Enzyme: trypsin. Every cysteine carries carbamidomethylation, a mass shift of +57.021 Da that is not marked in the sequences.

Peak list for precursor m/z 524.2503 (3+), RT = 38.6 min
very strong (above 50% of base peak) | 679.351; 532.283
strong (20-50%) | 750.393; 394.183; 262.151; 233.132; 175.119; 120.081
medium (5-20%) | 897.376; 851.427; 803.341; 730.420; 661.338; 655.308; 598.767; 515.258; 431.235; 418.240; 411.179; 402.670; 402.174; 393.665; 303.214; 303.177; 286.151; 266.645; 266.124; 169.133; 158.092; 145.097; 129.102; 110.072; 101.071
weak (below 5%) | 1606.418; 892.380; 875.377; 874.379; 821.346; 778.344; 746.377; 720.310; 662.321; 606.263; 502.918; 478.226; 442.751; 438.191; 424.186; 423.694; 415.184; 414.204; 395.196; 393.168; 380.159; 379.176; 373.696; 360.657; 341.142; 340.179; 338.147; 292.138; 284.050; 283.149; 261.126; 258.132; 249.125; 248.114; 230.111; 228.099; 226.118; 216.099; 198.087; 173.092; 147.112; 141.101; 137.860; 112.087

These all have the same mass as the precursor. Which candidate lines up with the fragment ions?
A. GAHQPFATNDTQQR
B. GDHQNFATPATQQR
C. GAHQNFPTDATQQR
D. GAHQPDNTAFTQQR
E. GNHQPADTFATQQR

Chosen: D (GAHQPDNTAFTQQR). Compare the matched b and y ions: 7 for A, 5 for B, 7 for C, 15 for D and 11 for E.

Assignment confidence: 0.99
Interpreted peaks: 101.07 [a2], 110.07 [H immonium], 112.09 [R-NH3 immonium], 120.08 [F immonium], 145.10 [TA-CO internal], 158.09 [y1-NH3], 173.09 [TA internal], 175.12 [y1], 198.09 [NT-H2O internal], 216.10 [NT internal], 226.12 [QP internal], 230.11 [TQ internal], 248.11 [b3-H2O], 249.13 [FT internal], 258.13 [y4-NH3++], 266.12 [b3], 266.65 [y4++], 286.15 [y2-NH3], 303.18 [y2], 340.18 [y5++], 341.14 [QPD internal], 360.66 [b7++], 394.18 [b4], 402.17 [b8-H2O++], 402.67 [b8-NH3++], 411.18 [b8++], 431.24 [y3], 515.26 [y4-NH3], 532.28 [y4], 606.26 [b6], 661.34 [y5-H2O], 662.32 [y5-NH3], 679.35 [y5], 720.31 [b7], 750.39 [y6], 803.34 [b8-H2O], 821.35 [b8], 874.38 [b9-H2O], 875.38 [b9-H2O isotope]